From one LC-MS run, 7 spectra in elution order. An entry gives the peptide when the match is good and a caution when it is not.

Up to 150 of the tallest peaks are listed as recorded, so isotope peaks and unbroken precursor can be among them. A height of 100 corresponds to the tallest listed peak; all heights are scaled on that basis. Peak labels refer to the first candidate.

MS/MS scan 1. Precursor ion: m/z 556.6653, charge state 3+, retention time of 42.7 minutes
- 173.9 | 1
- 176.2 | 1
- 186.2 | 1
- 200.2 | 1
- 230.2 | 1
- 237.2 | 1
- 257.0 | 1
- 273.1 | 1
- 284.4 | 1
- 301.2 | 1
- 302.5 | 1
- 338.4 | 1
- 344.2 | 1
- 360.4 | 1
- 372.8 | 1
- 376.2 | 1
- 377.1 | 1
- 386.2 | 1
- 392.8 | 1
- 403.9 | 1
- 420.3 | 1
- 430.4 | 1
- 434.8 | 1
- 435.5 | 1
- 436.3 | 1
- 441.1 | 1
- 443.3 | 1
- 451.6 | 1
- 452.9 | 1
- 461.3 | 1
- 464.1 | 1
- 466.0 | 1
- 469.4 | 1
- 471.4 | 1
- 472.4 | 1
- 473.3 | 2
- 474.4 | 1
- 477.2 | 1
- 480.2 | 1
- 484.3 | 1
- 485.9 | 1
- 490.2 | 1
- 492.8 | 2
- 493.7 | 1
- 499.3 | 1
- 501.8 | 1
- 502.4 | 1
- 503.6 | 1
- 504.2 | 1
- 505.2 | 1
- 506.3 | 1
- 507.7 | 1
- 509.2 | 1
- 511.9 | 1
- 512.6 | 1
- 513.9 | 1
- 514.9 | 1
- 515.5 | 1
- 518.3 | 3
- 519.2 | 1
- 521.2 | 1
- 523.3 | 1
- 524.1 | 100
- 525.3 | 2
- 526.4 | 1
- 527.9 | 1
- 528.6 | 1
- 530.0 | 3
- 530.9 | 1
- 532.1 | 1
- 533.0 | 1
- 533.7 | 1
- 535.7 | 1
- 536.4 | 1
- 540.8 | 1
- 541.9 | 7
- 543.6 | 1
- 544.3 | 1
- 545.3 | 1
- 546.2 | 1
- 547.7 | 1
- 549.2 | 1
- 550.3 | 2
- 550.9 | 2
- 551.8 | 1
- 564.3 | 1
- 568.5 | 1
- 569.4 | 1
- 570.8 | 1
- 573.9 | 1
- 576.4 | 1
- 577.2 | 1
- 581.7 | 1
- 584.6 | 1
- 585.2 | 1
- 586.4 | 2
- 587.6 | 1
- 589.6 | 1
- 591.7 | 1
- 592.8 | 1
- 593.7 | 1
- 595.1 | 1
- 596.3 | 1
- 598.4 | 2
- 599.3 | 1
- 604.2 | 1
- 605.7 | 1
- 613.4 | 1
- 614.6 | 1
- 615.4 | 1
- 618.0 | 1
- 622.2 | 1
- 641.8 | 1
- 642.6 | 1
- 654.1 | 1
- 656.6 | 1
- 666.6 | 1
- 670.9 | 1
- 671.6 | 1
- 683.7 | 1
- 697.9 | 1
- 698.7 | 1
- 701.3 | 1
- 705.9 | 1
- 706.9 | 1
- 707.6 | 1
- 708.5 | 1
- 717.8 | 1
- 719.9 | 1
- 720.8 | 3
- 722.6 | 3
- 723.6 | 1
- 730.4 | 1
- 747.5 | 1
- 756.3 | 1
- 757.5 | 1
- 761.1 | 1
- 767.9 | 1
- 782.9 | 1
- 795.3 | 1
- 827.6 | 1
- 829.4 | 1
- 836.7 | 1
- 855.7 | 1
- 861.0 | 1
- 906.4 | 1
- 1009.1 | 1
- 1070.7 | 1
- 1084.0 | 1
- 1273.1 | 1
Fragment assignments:
y3+ +LPK[TMT6plex]	586.4
y5++ +K[TMT6plex]D	530.0
b5++	541.9
precursor-H3PO4+++	524.1
y3+ isotope	587.6
Best match: [TMT6plex]-RGS[Phospho]K[TMT6plex]DLPK[TMT6plex]
Confidence: 90%
Molecular formula: C62[13C]12H130N16[15N]3O21P | Protein's organism: Mus musculus | Order taken from the database: R1-S3, K4-D5, L6-K8

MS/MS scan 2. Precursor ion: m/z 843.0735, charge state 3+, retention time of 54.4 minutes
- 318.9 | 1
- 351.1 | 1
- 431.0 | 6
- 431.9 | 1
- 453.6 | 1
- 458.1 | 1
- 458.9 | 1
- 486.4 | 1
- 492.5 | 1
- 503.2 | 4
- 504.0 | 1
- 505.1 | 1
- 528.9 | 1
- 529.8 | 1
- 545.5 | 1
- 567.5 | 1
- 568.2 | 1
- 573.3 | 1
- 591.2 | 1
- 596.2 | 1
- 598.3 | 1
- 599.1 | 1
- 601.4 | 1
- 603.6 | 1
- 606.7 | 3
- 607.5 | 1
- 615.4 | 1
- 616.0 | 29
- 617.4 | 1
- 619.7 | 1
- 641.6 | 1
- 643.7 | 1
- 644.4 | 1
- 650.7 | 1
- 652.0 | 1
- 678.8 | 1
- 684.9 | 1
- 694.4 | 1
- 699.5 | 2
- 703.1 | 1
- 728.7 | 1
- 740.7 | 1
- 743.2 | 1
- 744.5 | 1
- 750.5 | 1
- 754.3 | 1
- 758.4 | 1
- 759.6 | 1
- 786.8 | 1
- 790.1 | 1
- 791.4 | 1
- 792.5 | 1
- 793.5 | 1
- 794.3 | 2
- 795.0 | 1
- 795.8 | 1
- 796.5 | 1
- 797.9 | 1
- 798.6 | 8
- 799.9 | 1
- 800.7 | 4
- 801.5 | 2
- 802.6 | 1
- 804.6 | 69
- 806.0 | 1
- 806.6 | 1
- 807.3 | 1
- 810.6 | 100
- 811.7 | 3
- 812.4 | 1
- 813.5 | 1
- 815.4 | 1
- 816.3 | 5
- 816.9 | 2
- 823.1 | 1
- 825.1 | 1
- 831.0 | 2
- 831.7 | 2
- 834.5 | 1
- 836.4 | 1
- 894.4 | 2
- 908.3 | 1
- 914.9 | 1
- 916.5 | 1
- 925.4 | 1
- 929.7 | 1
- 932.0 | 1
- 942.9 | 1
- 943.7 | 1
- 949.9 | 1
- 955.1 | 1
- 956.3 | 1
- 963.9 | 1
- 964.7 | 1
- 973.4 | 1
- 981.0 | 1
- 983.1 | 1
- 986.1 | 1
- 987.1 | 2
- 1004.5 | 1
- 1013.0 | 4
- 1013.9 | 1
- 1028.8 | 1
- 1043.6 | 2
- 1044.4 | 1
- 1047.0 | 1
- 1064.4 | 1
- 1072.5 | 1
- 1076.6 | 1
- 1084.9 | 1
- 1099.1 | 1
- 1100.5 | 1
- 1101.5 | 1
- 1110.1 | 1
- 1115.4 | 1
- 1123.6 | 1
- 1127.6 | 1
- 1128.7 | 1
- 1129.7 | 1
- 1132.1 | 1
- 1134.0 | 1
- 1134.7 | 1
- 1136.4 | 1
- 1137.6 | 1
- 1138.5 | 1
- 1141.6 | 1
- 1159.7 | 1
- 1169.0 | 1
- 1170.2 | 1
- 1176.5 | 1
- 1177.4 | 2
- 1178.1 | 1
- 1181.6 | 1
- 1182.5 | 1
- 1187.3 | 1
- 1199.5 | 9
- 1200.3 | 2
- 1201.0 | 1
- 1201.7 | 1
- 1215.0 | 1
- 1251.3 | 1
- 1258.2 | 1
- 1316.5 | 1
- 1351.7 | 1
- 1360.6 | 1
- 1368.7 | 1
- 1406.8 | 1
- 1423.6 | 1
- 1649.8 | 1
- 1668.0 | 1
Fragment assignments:
y5+	503.2
y6++ +K[TMT6plex]	431.0
y10++	616.0
b10-H3PO4+	1199.5
precursor-H3PO4+++	810.6
y5+ isotope	504.0
Best match: [TMT6plex]-EVSGPNETSS[Phospho]PGSEK[TMT6plex]PSGSR
Confidence: 75%
Lower-ranked matches: [TMT6plex]-EVSGPNETS[Phospho]SPGSEK[TMT6plex]PSGSR, probability 15%; [TMT6plex]-EVSGPNETSSPGS[Phospho]EK[TMT6plex]PSGSR, probability 5%
Too few site-determining ions to place the modification firmly.
Protein's organism: Mus musculus

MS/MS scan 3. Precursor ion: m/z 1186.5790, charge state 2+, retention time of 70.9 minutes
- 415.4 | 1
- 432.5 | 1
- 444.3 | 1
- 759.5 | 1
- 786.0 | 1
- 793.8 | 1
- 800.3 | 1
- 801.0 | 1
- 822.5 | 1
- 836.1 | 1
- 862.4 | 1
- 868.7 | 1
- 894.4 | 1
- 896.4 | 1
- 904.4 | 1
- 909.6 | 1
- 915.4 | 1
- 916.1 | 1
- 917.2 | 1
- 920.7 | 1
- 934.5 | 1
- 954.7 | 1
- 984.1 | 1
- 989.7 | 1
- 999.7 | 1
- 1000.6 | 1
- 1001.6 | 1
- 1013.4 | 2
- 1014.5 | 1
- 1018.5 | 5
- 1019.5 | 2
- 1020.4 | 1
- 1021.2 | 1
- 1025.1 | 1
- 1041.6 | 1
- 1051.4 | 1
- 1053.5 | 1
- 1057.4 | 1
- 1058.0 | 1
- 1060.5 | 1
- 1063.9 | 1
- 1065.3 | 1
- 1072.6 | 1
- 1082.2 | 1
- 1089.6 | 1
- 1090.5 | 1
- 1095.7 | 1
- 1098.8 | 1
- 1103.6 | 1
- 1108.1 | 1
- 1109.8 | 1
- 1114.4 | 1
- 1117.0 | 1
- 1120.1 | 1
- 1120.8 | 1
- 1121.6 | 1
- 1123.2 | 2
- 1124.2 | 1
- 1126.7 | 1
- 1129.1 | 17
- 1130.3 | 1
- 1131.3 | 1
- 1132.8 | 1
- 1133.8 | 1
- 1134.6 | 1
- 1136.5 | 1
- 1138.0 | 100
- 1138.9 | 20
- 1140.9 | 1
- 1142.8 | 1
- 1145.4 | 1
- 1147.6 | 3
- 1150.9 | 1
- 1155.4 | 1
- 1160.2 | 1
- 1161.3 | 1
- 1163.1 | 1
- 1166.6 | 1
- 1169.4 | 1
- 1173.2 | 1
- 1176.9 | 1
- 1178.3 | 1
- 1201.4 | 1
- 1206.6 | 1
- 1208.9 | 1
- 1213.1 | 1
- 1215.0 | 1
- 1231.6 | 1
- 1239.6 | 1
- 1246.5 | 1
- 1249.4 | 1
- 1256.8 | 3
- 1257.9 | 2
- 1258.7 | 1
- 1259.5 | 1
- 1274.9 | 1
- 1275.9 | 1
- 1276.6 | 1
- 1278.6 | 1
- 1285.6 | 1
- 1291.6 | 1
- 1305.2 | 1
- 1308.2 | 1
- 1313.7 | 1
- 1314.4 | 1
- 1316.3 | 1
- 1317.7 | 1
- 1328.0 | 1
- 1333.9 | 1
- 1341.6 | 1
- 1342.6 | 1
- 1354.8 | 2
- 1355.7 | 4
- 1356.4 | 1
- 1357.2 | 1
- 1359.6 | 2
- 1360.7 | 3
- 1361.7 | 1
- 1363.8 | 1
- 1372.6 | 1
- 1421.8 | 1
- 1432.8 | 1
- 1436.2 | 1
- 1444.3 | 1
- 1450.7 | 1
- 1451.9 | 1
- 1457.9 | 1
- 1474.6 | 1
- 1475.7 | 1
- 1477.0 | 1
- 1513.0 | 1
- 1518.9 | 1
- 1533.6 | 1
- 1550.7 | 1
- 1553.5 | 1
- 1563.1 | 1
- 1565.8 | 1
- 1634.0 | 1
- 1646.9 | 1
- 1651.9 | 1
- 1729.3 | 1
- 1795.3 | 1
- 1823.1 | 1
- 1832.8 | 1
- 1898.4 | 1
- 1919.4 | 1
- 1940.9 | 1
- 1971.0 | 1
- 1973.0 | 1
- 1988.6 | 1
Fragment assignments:
y8+	1018.5
b5+	1013.4
b8+ +LLD	1354.8
b8-H3PO4+	1256.8
precursor-H3PO4++	1138.0
b5+ isotope	1014.5
y8+ isotope	1019.5
b8-H3PO4+ isotope	1257.9
Best match: [TMT6plex]-GSS[Phospho]K[TMT6plex]DLLDNQSQEEQR
Confidence: 45%
Lower-ranked matches: [TMT6plex]-GS[Phospho]SK[TMT6plex]DLLDNQSQEEQR, probability 45%
Too few site-determining ions to place the modification firmly.
Protein's organism: Mus musculus

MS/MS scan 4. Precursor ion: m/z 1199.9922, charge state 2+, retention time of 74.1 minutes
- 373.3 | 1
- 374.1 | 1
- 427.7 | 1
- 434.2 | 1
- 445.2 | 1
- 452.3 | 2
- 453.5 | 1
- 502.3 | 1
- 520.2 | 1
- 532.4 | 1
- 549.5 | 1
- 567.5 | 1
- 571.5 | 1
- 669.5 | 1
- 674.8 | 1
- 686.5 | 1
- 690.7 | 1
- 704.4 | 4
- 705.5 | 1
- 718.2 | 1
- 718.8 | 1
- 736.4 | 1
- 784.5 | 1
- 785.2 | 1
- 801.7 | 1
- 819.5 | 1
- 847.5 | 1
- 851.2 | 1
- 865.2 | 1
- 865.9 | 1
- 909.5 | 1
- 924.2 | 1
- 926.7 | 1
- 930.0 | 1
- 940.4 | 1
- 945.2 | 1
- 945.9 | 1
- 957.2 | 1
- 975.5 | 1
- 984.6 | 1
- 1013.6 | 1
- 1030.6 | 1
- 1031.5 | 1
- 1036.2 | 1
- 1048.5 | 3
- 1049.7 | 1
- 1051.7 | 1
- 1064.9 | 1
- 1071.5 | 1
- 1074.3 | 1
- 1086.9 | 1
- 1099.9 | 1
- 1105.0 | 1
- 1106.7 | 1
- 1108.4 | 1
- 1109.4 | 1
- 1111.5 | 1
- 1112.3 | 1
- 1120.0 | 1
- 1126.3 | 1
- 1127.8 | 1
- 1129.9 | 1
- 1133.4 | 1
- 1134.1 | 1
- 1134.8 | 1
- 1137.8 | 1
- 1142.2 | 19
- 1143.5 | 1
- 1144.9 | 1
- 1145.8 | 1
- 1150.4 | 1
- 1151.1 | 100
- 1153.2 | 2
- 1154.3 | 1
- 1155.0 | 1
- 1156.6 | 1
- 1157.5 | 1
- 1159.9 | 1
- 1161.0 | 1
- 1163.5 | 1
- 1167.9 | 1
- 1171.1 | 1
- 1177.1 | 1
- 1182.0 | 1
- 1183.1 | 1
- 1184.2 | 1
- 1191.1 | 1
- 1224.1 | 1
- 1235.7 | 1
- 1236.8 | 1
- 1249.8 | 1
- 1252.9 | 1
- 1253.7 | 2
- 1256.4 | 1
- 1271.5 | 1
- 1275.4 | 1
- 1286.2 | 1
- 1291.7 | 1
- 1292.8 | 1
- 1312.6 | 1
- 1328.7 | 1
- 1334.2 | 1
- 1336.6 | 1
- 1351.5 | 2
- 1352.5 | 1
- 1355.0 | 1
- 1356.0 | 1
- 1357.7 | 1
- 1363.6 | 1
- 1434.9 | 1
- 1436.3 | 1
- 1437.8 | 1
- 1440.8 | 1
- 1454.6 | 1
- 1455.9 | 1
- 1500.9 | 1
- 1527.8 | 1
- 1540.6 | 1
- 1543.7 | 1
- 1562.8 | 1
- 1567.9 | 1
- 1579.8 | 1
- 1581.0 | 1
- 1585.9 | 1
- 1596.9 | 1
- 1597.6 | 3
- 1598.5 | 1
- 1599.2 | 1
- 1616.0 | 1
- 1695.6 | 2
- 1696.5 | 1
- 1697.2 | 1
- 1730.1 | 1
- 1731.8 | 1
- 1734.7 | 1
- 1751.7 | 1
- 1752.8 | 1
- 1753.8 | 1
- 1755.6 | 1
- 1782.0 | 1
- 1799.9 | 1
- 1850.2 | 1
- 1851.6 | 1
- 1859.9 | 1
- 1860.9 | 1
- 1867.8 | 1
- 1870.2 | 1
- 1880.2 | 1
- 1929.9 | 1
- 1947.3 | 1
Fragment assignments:
y4+	452.3
y6+ +HD	704.4
y9+ +TQD	1048.5
b9+	1351.5
b9-H3PO4+	1253.7
b12-H3PO4+	1597.6
precursor-H3PO4++	1151.1
y6+ isotope	705.5
y9+ isotope	1049.7
b9+ isotope	1352.5
b12-H3PO4+ isotope	1598.5
Best match: [TMT6plex]-S[Phospho]QGSFEYQDTQDHDYGGR
Confidence: 30%
Lower-ranked matches: [TMT6plex]-SQGS[Phospho]FEYQDTQDHDYGGR, probability 30%
Too few site-determining ions to place the modification firmly.

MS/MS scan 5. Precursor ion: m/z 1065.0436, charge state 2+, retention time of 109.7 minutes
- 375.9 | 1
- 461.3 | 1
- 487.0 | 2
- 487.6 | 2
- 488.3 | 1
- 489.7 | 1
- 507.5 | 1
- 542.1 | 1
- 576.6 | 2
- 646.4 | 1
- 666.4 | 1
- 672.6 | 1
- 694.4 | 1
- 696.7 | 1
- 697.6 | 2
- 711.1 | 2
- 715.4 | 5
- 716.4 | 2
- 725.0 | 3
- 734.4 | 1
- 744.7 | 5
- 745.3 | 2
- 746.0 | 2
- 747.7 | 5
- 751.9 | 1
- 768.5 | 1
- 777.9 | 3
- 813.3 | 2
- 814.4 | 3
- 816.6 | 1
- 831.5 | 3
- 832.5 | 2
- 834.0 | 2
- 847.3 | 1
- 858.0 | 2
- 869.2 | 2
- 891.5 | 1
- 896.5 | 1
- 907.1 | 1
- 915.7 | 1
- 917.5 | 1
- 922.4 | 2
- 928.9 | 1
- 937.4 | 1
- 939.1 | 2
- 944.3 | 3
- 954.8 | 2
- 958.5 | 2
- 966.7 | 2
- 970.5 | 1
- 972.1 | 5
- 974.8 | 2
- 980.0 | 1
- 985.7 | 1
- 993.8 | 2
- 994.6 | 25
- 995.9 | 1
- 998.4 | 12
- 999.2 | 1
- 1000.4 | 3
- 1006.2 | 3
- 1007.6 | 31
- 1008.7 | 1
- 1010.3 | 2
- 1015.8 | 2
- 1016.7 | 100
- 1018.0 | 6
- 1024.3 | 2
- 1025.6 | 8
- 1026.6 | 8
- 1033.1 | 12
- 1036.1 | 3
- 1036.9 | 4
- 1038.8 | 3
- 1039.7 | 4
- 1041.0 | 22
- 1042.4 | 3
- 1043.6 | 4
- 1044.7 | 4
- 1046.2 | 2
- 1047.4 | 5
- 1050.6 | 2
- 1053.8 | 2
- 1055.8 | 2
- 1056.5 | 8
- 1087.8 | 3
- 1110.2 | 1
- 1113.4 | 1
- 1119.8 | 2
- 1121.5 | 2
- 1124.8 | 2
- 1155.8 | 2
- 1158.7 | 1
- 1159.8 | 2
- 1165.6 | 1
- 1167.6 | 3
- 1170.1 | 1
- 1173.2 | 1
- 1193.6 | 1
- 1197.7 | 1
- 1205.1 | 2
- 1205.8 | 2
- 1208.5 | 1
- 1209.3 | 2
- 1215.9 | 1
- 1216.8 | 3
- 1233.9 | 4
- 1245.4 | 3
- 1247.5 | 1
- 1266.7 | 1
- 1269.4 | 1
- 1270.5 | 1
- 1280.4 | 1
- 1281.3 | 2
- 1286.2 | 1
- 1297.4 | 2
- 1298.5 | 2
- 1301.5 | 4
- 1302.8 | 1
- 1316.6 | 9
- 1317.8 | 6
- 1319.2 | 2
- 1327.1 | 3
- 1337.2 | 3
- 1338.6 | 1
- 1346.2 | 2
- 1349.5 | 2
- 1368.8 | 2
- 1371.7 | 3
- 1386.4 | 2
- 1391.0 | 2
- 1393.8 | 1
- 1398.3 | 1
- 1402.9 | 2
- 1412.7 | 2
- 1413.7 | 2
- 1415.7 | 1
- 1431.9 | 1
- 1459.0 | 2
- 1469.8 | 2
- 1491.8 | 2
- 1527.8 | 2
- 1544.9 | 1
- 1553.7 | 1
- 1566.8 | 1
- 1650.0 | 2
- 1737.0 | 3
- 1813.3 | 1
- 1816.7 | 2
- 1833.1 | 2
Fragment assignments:
y3+ +SLK[TMT6plex]	576.6
y6+ +SPA	831.5
y11+	1316.6
b5+	813.3
b10+	1298.5
y6-NH3+	814.4
y8-H2O+	1043.6
y15-H3PO4++	858.0
b5-H3PO4+	715.4
b8-H2O+	1050.6
y6+ isotope	832.5
y11+ isotope	1317.8
Best match: [TMT6plex]-STS[Phospho]IDTGPTESPASLK[TMT6plex]
Confidence: 40%
Lower-ranked matches: [TMT6plex]-S[Phospho]TSIDTGPTESPASLK[TMT6plex], probability 25%; [TMT6plex]-ST[Phospho]SIDTGPTESPASLK[TMT6plex], probability 25%
Too few site-determining ions to place the modification firmly.
Protein's organism: Mus musculus

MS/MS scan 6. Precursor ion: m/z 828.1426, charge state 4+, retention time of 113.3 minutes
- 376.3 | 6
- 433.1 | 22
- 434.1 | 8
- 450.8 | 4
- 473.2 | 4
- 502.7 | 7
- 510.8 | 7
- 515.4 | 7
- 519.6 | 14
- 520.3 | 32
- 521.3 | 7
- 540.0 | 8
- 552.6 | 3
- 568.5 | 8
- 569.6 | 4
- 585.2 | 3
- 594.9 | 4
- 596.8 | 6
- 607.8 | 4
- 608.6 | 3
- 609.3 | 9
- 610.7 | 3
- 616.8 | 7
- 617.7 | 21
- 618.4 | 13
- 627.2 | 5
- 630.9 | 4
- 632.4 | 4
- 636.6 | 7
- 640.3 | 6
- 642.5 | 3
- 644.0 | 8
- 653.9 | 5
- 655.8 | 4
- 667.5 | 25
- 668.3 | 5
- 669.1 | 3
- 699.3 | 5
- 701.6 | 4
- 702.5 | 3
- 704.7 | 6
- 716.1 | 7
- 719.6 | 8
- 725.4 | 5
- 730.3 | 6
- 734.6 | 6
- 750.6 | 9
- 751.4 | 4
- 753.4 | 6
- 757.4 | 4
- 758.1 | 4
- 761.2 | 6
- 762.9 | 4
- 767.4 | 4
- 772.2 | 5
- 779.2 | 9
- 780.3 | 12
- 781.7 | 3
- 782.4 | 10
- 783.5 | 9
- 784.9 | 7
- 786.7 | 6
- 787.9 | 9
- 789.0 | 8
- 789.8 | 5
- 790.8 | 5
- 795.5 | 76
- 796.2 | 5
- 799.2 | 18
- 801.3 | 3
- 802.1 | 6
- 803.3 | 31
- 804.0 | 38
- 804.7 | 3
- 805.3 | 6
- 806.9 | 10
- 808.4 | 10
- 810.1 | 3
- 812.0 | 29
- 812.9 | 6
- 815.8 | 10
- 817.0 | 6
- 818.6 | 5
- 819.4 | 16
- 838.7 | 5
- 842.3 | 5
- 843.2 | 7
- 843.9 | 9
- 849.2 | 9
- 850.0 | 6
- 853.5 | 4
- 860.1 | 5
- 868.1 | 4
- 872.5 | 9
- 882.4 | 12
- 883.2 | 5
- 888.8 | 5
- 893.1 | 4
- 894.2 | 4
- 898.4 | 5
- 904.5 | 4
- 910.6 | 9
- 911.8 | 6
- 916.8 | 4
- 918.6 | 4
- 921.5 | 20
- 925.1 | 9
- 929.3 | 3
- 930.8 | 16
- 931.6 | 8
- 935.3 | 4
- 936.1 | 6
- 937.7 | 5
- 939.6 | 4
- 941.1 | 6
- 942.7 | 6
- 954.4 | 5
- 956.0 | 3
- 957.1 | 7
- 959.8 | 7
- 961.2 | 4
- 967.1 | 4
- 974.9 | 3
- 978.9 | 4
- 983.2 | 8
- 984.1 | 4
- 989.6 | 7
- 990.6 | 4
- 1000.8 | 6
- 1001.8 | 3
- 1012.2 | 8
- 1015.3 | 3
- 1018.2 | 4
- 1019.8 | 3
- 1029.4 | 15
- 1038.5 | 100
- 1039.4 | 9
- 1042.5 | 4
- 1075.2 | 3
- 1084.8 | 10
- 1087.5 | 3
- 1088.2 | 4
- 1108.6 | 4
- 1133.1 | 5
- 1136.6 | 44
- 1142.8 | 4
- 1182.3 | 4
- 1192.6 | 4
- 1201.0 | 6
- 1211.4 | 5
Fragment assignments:
y1+ +K[TMT6plex]	376.3
y2+ +G	433.1
y3+ +S	520.3
y4+ +F	667.5
y5+ +D	782.4
y6+ +Q	910.6
y7+ +Q	1038.5
y16++	1084.8
b9+	1029.4
b19++	1136.6
b16-H3PO4++	925.1
precursor-H3PO4++++	804.0
y2+ isotope	434.1
y3+ isotope	521.3
y4+ isotope	668.3
y7+ isotope	1039.4
Best match: [TMT6plex]-TEGDSPAAALS[Phospho]PQM[Oxidation]HQEPVQQDFSGK[TMT6plex]
Confidence: 98%
Molecular formula: C132[13C]8H220N35[15N]2O51PS | Protein's organism: Mus musculus | Order taken from the database: T1-A9, S11-V19

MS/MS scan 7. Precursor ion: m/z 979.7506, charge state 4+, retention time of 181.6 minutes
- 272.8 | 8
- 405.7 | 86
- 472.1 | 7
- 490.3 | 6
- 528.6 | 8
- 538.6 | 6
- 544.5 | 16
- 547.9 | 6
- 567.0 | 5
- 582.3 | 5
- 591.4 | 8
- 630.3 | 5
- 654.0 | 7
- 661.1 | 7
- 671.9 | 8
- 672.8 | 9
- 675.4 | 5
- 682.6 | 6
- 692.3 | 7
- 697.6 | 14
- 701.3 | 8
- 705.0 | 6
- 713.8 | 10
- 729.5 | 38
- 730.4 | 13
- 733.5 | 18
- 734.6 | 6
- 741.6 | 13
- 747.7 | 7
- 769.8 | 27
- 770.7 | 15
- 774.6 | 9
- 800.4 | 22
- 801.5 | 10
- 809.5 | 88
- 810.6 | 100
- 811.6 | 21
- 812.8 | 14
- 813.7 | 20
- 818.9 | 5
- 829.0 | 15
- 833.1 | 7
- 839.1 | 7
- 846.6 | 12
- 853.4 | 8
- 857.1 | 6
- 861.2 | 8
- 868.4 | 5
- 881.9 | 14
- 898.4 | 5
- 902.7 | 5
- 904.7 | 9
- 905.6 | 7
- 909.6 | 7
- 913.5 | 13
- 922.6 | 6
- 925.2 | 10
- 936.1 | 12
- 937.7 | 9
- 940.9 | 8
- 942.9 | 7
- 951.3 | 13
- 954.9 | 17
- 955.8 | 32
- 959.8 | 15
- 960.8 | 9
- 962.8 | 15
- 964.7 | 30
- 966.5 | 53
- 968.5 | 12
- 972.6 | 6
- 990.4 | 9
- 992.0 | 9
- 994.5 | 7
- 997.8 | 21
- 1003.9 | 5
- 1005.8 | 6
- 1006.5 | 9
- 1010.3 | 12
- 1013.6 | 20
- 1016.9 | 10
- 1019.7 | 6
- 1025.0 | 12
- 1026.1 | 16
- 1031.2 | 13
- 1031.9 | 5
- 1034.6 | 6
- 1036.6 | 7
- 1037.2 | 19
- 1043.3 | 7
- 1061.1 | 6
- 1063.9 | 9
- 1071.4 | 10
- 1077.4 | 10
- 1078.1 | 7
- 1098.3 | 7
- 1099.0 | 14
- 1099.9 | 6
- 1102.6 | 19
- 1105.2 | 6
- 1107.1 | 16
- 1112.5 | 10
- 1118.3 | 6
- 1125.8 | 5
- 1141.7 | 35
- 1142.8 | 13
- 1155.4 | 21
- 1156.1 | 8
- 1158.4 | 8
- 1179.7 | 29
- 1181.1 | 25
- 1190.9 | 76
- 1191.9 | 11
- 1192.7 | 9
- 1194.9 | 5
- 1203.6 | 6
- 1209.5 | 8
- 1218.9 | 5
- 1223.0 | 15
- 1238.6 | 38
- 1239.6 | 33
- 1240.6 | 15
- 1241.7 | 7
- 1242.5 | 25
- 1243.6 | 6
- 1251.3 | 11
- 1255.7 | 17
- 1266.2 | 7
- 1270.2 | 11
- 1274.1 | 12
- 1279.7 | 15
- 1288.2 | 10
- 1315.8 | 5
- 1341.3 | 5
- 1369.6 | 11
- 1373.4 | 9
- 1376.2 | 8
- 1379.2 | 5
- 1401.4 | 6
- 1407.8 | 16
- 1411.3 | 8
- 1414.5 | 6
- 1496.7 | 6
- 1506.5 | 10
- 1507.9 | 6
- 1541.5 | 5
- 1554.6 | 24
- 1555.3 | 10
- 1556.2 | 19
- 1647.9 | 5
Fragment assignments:
y3++ +PAK[TMT6plex]	272.8
y6+ +PPA	809.5
y6++	405.7
b3+ +[TMT6plex]-DVF	591.4
b5+ +AA	733.5
b6+ +L	846.6
b10+	1158.4
b11+ +P	1255.7
b24++	1238.6
b31++	1554.6
b8-H2O+	972.6
b19-H3PO4++	940.9
y3+ or b9++	544.5
b8+ or b19++	990.4
y22++ or b23-H2O++	1181.1
b5+ isotope	734.6
Best match: [TMT6plex]-DVFAALGSPAPATGAS[Phospho]GQASELAPSTADSAVPPAPAK[TMT6plex]
Confidence: 30%
Lower-ranked matches: [TMT6plex]-DVFAALGS[Phospho]PAPATGASGQASELAPSTADSAVPPAPAK[TMT6plex], probability 25%; [TMT6plex]-DVFAALGSPAPAT[Phospho]GASGQASELAPSTADSAVPPAPAK[TMT6plex], probability 15%; [TMT6plex]-DVFAALGSPAPATGASGQAS[Phospho]ELAPSTADSAVPPAPAK[TMT6plex], probability 10%
Too few site-determining ions to place the modification firmly.
Protein's organism: Mus musculus

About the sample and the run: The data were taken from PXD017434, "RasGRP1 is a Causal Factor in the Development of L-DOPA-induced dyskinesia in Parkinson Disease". The sample analysed here came from Mus musculus. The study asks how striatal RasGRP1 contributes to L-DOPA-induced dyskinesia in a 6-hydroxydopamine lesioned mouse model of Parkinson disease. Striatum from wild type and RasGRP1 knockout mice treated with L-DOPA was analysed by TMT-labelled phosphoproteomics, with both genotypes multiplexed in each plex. Striatum lysed in RIPA, acetone precipitated, reduced/alkylated, trypsin digested, TMT labelled and pooled; phosphopeptides enriched with Fe-NTA; nanoLC on PepMap C18 (240 min gradient), Orbitrap Fusion SPS-MS3. Sample details: material: striatum; treatment: L-DOPA; extract: phosphopeptide enrichment (Fe-NTA). Protease for the digest: trypsin. Acquisition details: instrument Orbitrap Fusion, fragmentation CID. Fragments were measured at unit resolution, so match them within 0.5 m/z.